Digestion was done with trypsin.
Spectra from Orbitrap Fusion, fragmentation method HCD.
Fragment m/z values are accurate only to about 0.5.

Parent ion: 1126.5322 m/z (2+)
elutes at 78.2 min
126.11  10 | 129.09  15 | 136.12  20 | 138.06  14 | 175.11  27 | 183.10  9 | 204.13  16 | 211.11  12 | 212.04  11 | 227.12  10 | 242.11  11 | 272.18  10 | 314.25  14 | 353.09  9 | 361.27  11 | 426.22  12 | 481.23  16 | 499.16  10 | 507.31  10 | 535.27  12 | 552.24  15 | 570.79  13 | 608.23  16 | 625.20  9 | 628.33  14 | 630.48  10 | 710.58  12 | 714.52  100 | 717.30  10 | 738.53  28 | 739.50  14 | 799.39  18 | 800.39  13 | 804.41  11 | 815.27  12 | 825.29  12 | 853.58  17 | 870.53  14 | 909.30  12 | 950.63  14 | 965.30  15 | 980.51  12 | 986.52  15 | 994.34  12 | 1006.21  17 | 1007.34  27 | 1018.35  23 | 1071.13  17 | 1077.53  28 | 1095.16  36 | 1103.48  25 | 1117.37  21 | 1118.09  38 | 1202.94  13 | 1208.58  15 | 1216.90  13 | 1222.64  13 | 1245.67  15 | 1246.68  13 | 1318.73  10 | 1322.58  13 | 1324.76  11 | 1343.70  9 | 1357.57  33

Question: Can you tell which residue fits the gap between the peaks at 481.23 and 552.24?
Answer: A residue mass of 71.04, that of alanine (A), matches the observed gap of 71.01.

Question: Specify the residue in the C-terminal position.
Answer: Arginine, i.e. R.

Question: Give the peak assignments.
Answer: 175.11 y1 +R, 738.53 y5, 853.58 y6 +D, 714.52 y12²⁺, 950.63 y17²⁺, 1071.13 y19²⁺ +QL, 353.09 b3 +(pyro)-QQL, 481.23 b4 +Q, 552.24 b5 +A, 825.29 b8 +TGD, 535.27 b5-NH3, 625.20 y4 or a6, 1117.37 precursor-H2O²⁺, 739.50 y5 iso1

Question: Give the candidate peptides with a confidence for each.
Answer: (pyro)-QQLQATGDASESAEDIFFRR [near certain]

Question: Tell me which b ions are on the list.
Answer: b3, b4, b5 and b8.

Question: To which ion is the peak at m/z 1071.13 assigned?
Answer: Assignment for m/z 1071.13: y19²⁺, i.e. the last 19 residues (QLQATGDASESAEDIFFRR), charge 2+.

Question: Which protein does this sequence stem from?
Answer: Splicing factor Cactin (Cactin, Q9CS00), residues 604 to 623.

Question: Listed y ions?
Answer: y1, y5, y6, y12, y17 and y19.